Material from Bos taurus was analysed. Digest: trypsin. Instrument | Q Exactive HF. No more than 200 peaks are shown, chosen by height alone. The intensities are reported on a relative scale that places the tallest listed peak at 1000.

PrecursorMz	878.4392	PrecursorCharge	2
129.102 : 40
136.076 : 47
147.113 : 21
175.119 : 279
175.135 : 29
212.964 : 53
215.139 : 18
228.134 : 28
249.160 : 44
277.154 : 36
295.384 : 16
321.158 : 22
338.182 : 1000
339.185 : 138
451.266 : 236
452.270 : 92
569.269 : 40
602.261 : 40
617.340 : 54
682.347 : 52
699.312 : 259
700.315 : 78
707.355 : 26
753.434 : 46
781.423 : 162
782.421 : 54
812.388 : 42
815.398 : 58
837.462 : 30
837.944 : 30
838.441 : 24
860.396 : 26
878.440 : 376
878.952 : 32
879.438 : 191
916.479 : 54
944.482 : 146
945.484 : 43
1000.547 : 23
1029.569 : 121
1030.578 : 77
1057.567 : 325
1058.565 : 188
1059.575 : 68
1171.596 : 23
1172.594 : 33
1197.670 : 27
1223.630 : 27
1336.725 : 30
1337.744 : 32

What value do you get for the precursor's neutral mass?
With 1.00728 as the proton mass, (m/z − 1.00728) × 2 = 1754.864 Da.

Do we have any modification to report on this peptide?
Yep: trioxidation on C11.

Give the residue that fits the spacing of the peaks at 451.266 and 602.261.
Delta = 150.995; match: cysteine (C) with trioxidation (residue mass 150.994).

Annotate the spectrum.
y1 175.119
y2 338.182
y3 451.266
y4 602.261
y5 699.312
b5 569.269
b6 682.347
b7 781.423
b8 944.482
b9 1057.567
y2-NH3 321.158
a9 1029.569
precursor++ 878.440
int(YL-CO) 249.160
int(YL) 277.154
Y immonium 136.076
y2 13C 339.185
y3 13C 452.270
y5 13C 700.315
b7 13C 782.421
b8 13C 945.484
a9 13C 1030.578
b9 13C 1058.565
b9 13C2 1059.575

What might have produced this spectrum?
GPREELVYLPC[+47.9847]IYR
ID confidence: 90%

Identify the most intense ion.
You are looking at y2 at m/z 338.182, which corresponds to the last 2 residues (YR), charge 1+.

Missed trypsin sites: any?
Yes: after R3 (1 in all).

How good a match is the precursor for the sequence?
The calculated m/z equals 878.4404; accordingly, the error equals -1.3 ppm.